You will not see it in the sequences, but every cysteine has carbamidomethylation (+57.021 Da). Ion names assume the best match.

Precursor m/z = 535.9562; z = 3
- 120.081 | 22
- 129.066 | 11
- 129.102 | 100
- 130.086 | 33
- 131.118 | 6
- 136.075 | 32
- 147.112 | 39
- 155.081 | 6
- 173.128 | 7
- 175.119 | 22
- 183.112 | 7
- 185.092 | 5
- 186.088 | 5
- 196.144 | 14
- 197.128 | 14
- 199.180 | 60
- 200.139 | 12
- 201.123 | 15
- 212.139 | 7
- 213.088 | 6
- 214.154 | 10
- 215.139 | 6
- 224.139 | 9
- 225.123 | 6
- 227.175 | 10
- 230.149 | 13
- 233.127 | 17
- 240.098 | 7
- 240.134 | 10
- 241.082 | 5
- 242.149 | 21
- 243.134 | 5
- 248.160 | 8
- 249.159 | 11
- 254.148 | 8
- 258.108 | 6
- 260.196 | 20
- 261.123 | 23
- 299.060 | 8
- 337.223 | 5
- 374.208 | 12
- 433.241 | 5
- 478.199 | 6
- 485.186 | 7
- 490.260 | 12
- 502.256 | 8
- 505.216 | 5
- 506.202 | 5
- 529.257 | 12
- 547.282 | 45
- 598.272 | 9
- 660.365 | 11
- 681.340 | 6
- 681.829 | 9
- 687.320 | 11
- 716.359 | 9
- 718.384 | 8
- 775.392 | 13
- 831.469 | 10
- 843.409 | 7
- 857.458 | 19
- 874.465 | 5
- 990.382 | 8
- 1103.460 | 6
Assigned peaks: 147.112 is y1 +K, 248.160 is y2 +T, 433.241 is y4 +GQ, 547.282 is y6 +GG, 660.365 is y7 +I, 775.392 is y8 +D, 874.465 is y9 +V, 502.256 is y10^2 +Q[+0.9840], 230.149 is b2 +TK, 490.260 is b4 +PY, 831.469 is b7 +IQ[+0.9840]V, 129.102 is y1-H2O, 130.086 is y1-NH3, 212.139 is b2-H2O, 374.208 is PYI internal, 136.075 is imm(Y)
Sequence: TKPYIQ[+0.9840]VDIGGGQTK
Probability: 70%
Not ruled out: TKPYIQVDIGGGQTK at M+1 (25%)
The 1 Da shift has two readings: isotope or deamidation.
Protein match: Endoplasmic reticulum chaperone BiP (HSPA5, P11021); Protein positions: 124-138

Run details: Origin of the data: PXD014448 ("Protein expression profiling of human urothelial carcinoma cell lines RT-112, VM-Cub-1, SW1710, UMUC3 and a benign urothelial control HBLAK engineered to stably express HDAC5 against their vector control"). Sample source (organism): Homo sapiens. Conditions of this sample: strain: VM-CUB-1; material: cultured cells; genotype: HDAC5 overexpression (lentiviral); health: urothelial carcinoma; medium: DMEM GlutaMAX with 10% fetal calf serum. Peptides were generated by digestion with trypsin. MS2 spectra: HCD, acquired on Q Exactive.